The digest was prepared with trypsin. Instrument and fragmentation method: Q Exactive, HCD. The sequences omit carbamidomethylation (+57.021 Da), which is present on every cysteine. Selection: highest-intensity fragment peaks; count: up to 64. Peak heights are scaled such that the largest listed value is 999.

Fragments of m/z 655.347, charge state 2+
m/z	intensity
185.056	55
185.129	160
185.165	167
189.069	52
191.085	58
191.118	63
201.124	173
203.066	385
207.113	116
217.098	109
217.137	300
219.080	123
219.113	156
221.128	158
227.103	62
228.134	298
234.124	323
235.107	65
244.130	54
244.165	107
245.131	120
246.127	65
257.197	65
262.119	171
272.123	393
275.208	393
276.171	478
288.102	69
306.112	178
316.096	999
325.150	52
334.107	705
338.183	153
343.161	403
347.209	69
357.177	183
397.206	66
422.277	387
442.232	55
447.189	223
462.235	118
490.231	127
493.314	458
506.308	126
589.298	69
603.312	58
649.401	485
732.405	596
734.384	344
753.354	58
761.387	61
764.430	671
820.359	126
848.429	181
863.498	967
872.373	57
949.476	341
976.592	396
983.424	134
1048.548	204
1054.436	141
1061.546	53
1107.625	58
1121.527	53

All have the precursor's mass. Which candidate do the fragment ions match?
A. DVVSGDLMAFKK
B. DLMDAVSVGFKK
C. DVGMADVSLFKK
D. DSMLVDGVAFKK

Best fit: D

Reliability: very high, 99%
Annotated peaks: 275.208 [y2+]; 422.277 [y3+]; 493.314 [y4+]; 649.401 [y6+]; 764.430 [y7+]; 863.498 [y8+]; 976.592 [y9+]; 1107.625 [y10+]; 203.066 [b2+]; 334.107 [b3+]; 447.189 [b4+]; 257.197 [y2-H2O+]; 185.056 [b2-H2O+]; 316.096 [b3-H2O+]; 306.112 [a3+]; 191.085 [internal SM-CO]; 191.118 [internal AF-CO]; 217.137 [internal ML-CO]; 219.080 [internal SM]; 219.113 [internal AF]; 228.134 [internal GVA]; 245.131 [internal ML]; 272.123 [internal VDG]; 276.171 [internal FK]; 343.161 [internal DGVA]; 347.209 [internal AFK]